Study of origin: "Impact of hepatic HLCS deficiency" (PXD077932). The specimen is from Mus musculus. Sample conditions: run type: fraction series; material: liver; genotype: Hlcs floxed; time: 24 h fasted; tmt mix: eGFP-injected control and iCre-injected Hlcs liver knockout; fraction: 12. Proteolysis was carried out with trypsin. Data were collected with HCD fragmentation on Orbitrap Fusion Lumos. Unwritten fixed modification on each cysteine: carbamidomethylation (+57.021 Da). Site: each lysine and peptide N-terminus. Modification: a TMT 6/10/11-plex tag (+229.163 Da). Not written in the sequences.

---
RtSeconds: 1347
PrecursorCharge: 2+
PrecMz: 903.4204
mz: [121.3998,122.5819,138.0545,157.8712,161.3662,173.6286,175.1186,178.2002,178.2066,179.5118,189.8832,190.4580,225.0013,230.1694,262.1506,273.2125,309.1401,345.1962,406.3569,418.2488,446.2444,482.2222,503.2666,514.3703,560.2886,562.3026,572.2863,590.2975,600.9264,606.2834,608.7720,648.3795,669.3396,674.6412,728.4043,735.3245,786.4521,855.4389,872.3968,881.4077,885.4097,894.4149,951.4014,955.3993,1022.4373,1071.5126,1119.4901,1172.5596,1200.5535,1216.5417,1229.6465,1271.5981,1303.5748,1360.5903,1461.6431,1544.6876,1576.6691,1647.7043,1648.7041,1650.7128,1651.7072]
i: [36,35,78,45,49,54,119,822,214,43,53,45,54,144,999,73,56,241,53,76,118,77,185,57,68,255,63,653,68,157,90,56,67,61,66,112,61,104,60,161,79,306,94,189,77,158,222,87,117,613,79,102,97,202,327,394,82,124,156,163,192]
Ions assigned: {"175.12": "y1", "262.15": "y2", "606.28": "y6", "735.32": "y7", "951.40": "y9", "1022.44": "y10", "1119.49": "y11", "1216.54": "y12", "608.77": "y12++", "1303.57": "y13", "1360.59": "y14", "1461.64": "y15", "345.20": "b1", "446.24": "b2", "503.27": "b3", "590.30": "b4", "855.44": "b7", "1071.51": "b9", "1200.55": "b10", "1271.60": "b11", "1544.69": "b14", "572.29": "b4-H2O", "669.34": "b5-H2O", "418.25": "a2", "562.30": "a4", "1172.56": "a10", "894.41": "precursor-H2O++", "482.22": "internal-PPASE", "230.17": "tag ion"}
Candidate: DTGSPPASEEATGDSR, 99%
Mods: only the fixed ones; Calculated mass: 1804.8278 Da; Taxon: Mus musculus; Measured neutral mass: 1804.826 Da; Residues the ladder does not order: S8-E9, T12-D14